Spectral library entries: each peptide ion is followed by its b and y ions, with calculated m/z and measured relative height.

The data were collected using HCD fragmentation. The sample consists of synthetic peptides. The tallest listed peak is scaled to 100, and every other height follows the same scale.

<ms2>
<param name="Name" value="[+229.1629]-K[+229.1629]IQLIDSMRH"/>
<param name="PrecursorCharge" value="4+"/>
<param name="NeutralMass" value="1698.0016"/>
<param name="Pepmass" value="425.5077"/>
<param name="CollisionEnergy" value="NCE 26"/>
<ions>
<pt mz="156.08" relInt="8" assignment="y1"/>
<pt mz="265.63" relInt="12" assignment="y4++"/>
<pt mz="294.22" relInt="2" assignment="b1++"/>
<pt mz="312.18" relInt="3" assignment="y2"/>
<pt mz="323.14" relInt="5" assignment="y5++"/>
<pt mz="350.76" relInt="15" assignment="b2++"/>
<pt mz="379.68" relInt="2" assignment="y6++"/>
<pt mz="414.79" relInt="79" assignment="b3++"/>
<pt mz="443.22" relInt="4" assignment="y3"/>
<pt mz="471.33" relInt="100" assignment="b4++"/>
<pt mz="515.32" relInt="7" assignment="b9+++"/>
<pt mz="527.87" relInt="7" assignment="b5++"/>
<pt mz="530.25" relInt="16" assignment="y4"/>
<pt mz="585.39" relInt="16" assignment="b6++"/>
<pt mz="628.90" relInt="2" assignment="b7++"/>
<pt mz="645.28" relInt="48" assignment="y5"/>
<pt mz="758.36" relInt="5" assignment="y6"/>
</ions>
</ms2>

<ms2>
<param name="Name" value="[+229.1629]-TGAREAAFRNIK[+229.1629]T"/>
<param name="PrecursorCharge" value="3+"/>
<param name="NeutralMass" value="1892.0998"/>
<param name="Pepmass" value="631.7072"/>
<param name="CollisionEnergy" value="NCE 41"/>
<ions>
<pt mz="120.07" relInt="7" assignment="y1"/>
<pt mz="308.19" relInt="28" assignment="b4++"/>
<pt mz="331.22" relInt="47" assignment="b1"/>
<pt mz="372.71" relInt="19" assignment="b5++"/>
<pt mz="388.24" relInt="21" assignment="b2"/>
<pt mz="408.23" relInt="7" assignment="b6++"/>
<pt mz="430.78" relInt="9" assignment="y5++"/>
<pt mz="443.75" relInt="21" assignment="b7++"/>
<pt mz="459.28" relInt="35" assignment="b3"/>
<pt mz="477.32" relInt="100" assignment="y2"/>
<pt mz="517.29" relInt="9" assignment="b8++"/>
<pt mz="575.35" relInt="88" assignment="y8++"/>
<pt mz="590.41" relInt="49" assignment="y3"/>
<pt mz="595.34" relInt="60" assignment="b9++"/>
<pt mz="615.38" relInt="30" assignment="b4"/>
<pt mz="639.87" relInt="26" assignment="y9++"/>
<pt mz="652.36" relInt="26" assignment="b10++"/>
<pt mz="704.45" relInt="95" assignment="y4"/>
<pt mz="708.90" relInt="42" assignment="b11++"/>
<pt mz="717.92" relInt="26" assignment="y10++"/>
<pt mz="744.42" relInt="26" assignment="b5"/>
<pt mz="781.95" relInt="26" assignment="y12++"/>
<pt mz="815.46" relInt="16" assignment="b6"/>
<pt mz="886.49" relInt="14" assignment="b7"/>
<pt mz="1033.56" relInt="14" assignment="b8"/>
</ions>
</ms2>

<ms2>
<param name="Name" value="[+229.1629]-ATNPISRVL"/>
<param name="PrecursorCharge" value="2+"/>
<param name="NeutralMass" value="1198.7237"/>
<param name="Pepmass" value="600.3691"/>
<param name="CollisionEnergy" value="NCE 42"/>
<ions>
<pt mz="132.10" relInt="2" assignment="y1"/>
<pt mz="231.17" relInt="8" assignment="y2"/>
<pt mz="301.21" relInt="19" assignment="b1"/>
<pt mz="387.27" relInt="5" assignment="y3"/>
<pt mz="402.26" relInt="14" assignment="b2"/>
<pt mz="474.30" relInt="5" assignment="y4"/>
<pt mz="485.29" relInt="18" assignment="b7++"/>
<pt mz="516.30" relInt="100" assignment="b3"/>
<pt mz="534.82" relInt="3" assignment="b8++"/>
<pt mz="587.39" relInt="1" assignment="y5"/>
<pt mz="613.35" relInt="7" assignment="b4"/>
<pt mz="684.44" relInt="16" assignment="y6"/>
<pt mz="726.43" relInt="11" assignment="b5"/>
<pt mz="798.48" relInt="6" assignment="y7"/>
<pt mz="813.47" relInt="7" assignment="b6"/>
<pt mz="899.53" relInt="9" assignment="y8"/>
</ions>
</ms2>

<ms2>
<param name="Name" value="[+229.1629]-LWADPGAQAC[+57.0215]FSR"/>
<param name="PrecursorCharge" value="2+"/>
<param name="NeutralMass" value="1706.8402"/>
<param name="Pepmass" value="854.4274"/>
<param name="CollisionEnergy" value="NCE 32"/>
<ions>
<pt mz="175.12" relInt="5" assignment="y1"/>
<pt mz="262.15" relInt="2" assignment="y2"/>
<pt mz="343.25" relInt="26" assignment="b1"/>
<pt mz="409.22" relInt="1" assignment="y3"/>
<pt mz="529.33" relInt="11" assignment="b2"/>
<pt mz="569.25" relInt="1" assignment="y4"/>
<pt mz="600.37" relInt="7" assignment="b3"/>
<pt mz="640.29" relInt="2" assignment="y5"/>
<pt mz="715.40" relInt="66" assignment="b4"/>
<pt mz="768.35" relInt="1" assignment="y6"/>
<pt mz="839.38" relInt="1" assignment="y7"/>
<pt mz="869.47" relInt="2" assignment="b6"/>
<pt mz="896.40" relInt="1" assignment="y8"/>
<pt mz="940.51" relInt="4" assignment="b7"/>
<pt mz="993.46" relInt="100" assignment="y9"/>
<pt mz="1068.57" relInt="2" assignment="b8"/>
<pt mz="1108.48" relInt="4" assignment="y10"/>
<pt mz="1139.60" relInt="2" assignment="b9"/>
<pt mz="1179.52" relInt="5" assignment="y11"/>
<pt mz="1365.60" relInt="9" assignment="y12"/>
</ions>
</ms2>

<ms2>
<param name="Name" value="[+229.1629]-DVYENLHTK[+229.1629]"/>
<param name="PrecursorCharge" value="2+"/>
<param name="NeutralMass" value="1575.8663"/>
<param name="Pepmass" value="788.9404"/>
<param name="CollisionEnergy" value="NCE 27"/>
<ions>
<pt mz="345.20" relInt="62" assignment="b1"/>
<pt mz="376.28" relInt="65" assignment="y1"/>
<pt mz="444.27" relInt="54" assignment="b2"/>
<pt mz="477.32" relInt="100" assignment="y2"/>
<pt mz="567.31" relInt="6" assignment="y7++"/>
<pt mz="601.31" relInt="8" assignment="b8++"/>
<pt mz="607.33" relInt="31" assignment="b3"/>
<pt mz="614.38" relInt="75" assignment="y3"/>
<pt mz="616.85" relInt="19" assignment="y8++"/>
<pt mz="727.47" relInt="24" assignment="y4"/>
<pt mz="736.37" relInt="54" assignment="b4"/>
<pt mz="841.51" relInt="41" assignment="y5"/>
<pt mz="850.41" relInt="38" assignment="b5"/>
<pt mz="963.50" relInt="62" assignment="b6"/>
<pt mz="970.55" relInt="17" assignment="y6"/>
<pt mz="1100.56" relInt="51" assignment="b7"/>
<pt mz="1133.62" relInt="44" assignment="y7"/>
<pt mz="1201.61" relInt="26" assignment="b8"/>
<pt mz="1232.68" relInt="18" assignment="y8"/>
</ions>
</ms2>

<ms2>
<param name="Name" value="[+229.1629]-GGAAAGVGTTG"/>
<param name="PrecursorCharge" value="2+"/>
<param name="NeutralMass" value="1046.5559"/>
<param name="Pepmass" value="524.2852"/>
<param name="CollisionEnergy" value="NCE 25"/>
<ions>
<pt mz="177.09" relInt="44" assignment="y2"/>
<pt mz="335.16" relInt="10" assignment="y4"/>
<pt mz="486.29" relInt="9" assignment="b4"/>
<pt mz="557.32" relInt="17" assignment="b5"/>
<pt mz="614.35" relInt="62" assignment="b6"/>
<pt mz="713.41" relInt="100" assignment="b7"/>
<pt mz="770.44" relInt="36" assignment="b8"/>
<pt mz="871.48" relInt="33" assignment="b9"/>
</ions>
</ms2>

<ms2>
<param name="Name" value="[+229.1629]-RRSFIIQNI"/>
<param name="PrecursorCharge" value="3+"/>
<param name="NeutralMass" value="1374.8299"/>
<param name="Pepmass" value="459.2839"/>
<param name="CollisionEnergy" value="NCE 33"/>
<ions>
<pt mz="132.10" relInt="19" assignment="y1"/>
<pt mz="246.14" relInt="7" assignment="y2"/>
<pt mz="271.69" relInt="2" assignment="b2++"/>
<pt mz="388.74" relInt="6" assignment="b4++"/>
<pt mz="445.28" relInt="30" assignment="b5++"/>
<pt mz="501.82" relInt="49" assignment="b6++"/>
<pt mz="565.85" relInt="87" assignment="b7++"/>
<pt mz="600.37" relInt="11" assignment="y5"/>
<pt mz="622.87" relInt="100" assignment="b8++"/>
</ions>
</ms2>

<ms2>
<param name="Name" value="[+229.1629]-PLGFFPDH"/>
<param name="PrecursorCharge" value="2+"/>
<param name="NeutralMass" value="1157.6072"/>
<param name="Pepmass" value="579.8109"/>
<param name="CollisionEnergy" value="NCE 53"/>
<ions>
<pt mz="156.08" relInt="100" assignment="y1"/>
<pt mz="271.10" relInt="18" assignment="y2"/>
<pt mz="327.22" relInt="4" assignment="b1"/>
<pt mz="368.16" relInt="4" assignment="y3"/>
<pt mz="440.31" relInt="39" assignment="b2"/>
<pt mz="497.33" relInt="85" assignment="b3"/>
<pt mz="644.40" relInt="15" assignment="b4"/>
<pt mz="791.47" relInt="1" assignment="b5"/>
</ions>
</ms2>

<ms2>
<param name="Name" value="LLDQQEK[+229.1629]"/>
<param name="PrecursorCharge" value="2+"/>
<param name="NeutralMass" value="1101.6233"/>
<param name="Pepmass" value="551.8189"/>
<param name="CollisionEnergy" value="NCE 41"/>
<ions>
<pt mz="227.18" relInt="29" assignment="b2"/>
<pt mz="342.20" relInt="10" assignment="b3"/>
<pt mz="376.28" relInt="100" assignment="y1"/>
<pt mz="505.32" relInt="94" assignment="y2"/>
<pt mz="633.38" relInt="55" assignment="y3"/>
<pt mz="761.44" relInt="17" assignment="y4"/>
<pt mz="876.46" relInt="32" assignment="y5"/>
</ions>
</ms2>

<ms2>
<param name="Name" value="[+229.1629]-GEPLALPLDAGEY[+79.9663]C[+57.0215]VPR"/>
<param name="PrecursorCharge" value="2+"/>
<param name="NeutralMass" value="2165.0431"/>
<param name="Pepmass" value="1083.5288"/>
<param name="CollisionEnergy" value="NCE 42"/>
<ions>
<pt mz="175.12" relInt="23" assignment="y1"/>
<pt mz="272.17" relInt="47" assignment="y2"/>
<pt mz="287.19" relInt="39" assignment="b1"/>
<pt mz="371.24" relInt="10" assignment="y3"/>
<pt mz="416.23" relInt="100" assignment="b2"/>
<pt mz="513.29" relInt="36" assignment="b3"/>
<pt mz="531.27" relInt="8" assignment="y4"/>
<pt mz="626.37" relInt="68" assignment="b4"/>
<pt mz="697.41" relInt="83" assignment="b5"/>
<pt mz="774.30" relInt="13" assignment="y5"/>
<pt mz="810.49" relInt="36" assignment="b6"/>
<pt mz="960.36" relInt="11" assignment="y7"/>
<pt mz="1031.40" relInt="47" assignment="y8"/>
<pt mz="1135.66" relInt="6" assignment="b9"/>
<pt mz="1146.43" relInt="5" assignment="y9"/>
<pt mz="1259.51" relInt="4" assignment="y10"/>
<pt mz="1356.57" relInt="12" assignment="y11"/>
<pt mz="1540.69" relInt="3" assignment="y13"/>
</ions>
</ms2>

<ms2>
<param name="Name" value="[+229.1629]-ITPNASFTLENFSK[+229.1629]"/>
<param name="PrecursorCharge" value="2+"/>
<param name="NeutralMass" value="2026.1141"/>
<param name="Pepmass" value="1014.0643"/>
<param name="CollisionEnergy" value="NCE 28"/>
<ions>
<pt mz="343.25" relInt="64" assignment="b1"/>
<pt mz="376.28" relInt="19" assignment="y1"/>
<pt mz="444.30" relInt="100" assignment="b2"/>
<pt mz="463.31" relInt="21" assignment="y2"/>
<pt mz="610.38" relInt="11" assignment="y3"/>
<pt mz="655.40" relInt="8" assignment="b4"/>
<pt mz="724.42" relInt="21" assignment="y4"/>
<pt mz="726.43" relInt="11" assignment="b5"/>
<pt mz="792.42" relInt="10" assignment="y12++"/>
<pt mz="813.47" relInt="8" assignment="b6"/>
<pt mz="842.94" relInt="16" assignment="y13++"/>
<pt mz="853.46" relInt="12" assignment="y5"/>
<pt mz="960.54" relInt="7" assignment="b7"/>
<pt mz="966.55" relInt="8" assignment="y6"/>
<pt mz="1061.58" relInt="5" assignment="b8"/>
<pt mz="1067.59" relInt="10" assignment="y7"/>
<pt mz="1174.67" relInt="4" assignment="b9"/>
<pt mz="1214.66" relInt="6" assignment="y8"/>
<pt mz="1301.69" relInt="7" assignment="y9"/>
<pt mz="1303.71" relInt="7" assignment="b10"/>
<pt mz="1372.73" relInt="2" assignment="y10"/>
<pt mz="1486.77" relInt="1" assignment="y11"/>
<pt mz="1583.83" relInt="18" assignment="y12"/>
<pt mz="1684.87" relInt="6" assignment="y13"/>
</ions>
</ms2>